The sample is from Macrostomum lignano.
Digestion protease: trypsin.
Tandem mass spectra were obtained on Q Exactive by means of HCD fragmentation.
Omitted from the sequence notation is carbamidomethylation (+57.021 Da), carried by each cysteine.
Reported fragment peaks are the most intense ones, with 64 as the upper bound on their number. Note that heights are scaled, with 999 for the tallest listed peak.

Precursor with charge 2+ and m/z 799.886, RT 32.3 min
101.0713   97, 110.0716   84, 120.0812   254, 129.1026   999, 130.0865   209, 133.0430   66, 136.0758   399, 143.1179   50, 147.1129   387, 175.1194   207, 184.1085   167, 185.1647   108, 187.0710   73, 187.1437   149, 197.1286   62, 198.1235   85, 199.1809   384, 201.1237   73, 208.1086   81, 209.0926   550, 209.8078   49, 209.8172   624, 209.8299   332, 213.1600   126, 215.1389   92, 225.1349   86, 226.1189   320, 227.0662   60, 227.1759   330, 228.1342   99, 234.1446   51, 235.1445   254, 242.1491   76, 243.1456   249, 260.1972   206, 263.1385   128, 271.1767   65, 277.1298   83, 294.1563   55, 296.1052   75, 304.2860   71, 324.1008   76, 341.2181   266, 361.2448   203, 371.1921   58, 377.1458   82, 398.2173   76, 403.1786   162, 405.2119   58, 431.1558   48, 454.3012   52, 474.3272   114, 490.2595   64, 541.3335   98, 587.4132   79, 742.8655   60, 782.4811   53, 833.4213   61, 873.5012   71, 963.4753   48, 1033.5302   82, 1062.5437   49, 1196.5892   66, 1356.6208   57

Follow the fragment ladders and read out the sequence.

The precursor's neutral mass is 1597.757 Da, given m/z 799.886 and charge 2+.

Series: y; read from: C-terminus; start: water plus a proton (19.018):
y1 147.1129: +128.0951 = K
y2 260.1972: +113.0843 = L/I
y3 361.2448: +101.0476 = T
y4 474.3272: +113.0824 = L/I
y5 587.4132: +113.0860 = L/I
y? 873.5012: +286.0880 = unidentified residues
y? 1033.5302: +160.0290 = C(+57.02)
y? 1196.5892: +163.0590 = Y
y? 1356.6208: +160.0316 = C(+57.02)
The last y ion falls 242.14 short of MH+, which corresponds to a gap (could be E + L/I, or K + N, in either order)

b series, N-terminal end first, starting from the mass of a proton (1.007):
b2 243.1456: +242.1383 = a gap (could be E + L/I, or K + N, in either order)
b3 403.1786: +160.0330 = C(+57.02)

That gives [242.1383 Da]CYC[286.0880 Da]LLTLK; these steps do not settle the rest. L = Leu or Ile.

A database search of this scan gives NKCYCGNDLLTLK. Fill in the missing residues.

The gap of 242.1383 is NK, calculated 242.138.
The gap of 286.0880 is GND, calculated 286.091.
Calculated mass 1597.759 Da; observed 1597.757 Da.

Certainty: 0.99
Explained peaks: 147.1129 [y1]; 260.1972 [y2]; 361.2448 [y3]; 474.3272 [y4]; 587.4132 [y5]; 873.5012 [y8]; 1033.5302 [y9]; 1196.5892 [y10]; 1356.6208 [y11]; 742.8655 [y12²⁺]; 243.1456 [b2]; 403.1786 [b3]; 129.1026 [y1-H2O]; 130.0865 [y1-NH3]; 225.1349 [b2-H2O]; 226.1189 [b2-NH3]; 133.0430 [imm(C(cam))]; 136.0758 [imm(Y)]